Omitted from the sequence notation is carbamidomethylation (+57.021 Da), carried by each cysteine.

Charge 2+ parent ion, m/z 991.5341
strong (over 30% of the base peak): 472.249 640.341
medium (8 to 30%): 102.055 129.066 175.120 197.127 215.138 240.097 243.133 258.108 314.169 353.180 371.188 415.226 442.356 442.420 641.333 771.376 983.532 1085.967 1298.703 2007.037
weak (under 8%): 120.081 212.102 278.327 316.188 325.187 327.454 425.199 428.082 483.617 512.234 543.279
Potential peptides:
1) EQLEALTLTIVMPAGPNGK (0.99)
Precursor mass error: -0.9 ppm
Share of listed intensity explained: 77%
Cleavages seen: 9 of 18
Neutral mass: 1981.054 Da
Annotated peaks:
| m/z | ion |
|---|---|
| 640.341 | y7 |
| 472.249 | y5 |
| 415.226 | y4 |
| 771.376 | y8 |
| 353.180 | b3-H2O |
| 258.108 | b2 |
| 240.097 | b2-H2O |
| 314.169 | internal-LEA |
| 243.133 | internal-LE |
| 102.055 | a1 |
| 1298.703 | y13 |
| 371.188 | b3 |
| 641.333 | y13-NH3++ |
| 197.127 | internal-LT-H2O |
| 129.066 | internal-AG |
| 983.532 | y10 |
| 215.138 | internal-LT |
| 543.279 | y6 |
| 212.102 | internal-PN |

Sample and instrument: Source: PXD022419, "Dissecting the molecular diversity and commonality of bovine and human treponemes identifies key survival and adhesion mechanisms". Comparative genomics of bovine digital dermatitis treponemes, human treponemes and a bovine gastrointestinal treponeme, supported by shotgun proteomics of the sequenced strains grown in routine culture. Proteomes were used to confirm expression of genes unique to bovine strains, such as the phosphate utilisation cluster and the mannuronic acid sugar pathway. Conditions of this sample: material: cell pellet. Proteins were proteolysed with trypsin. Data acquired on Q Exactive.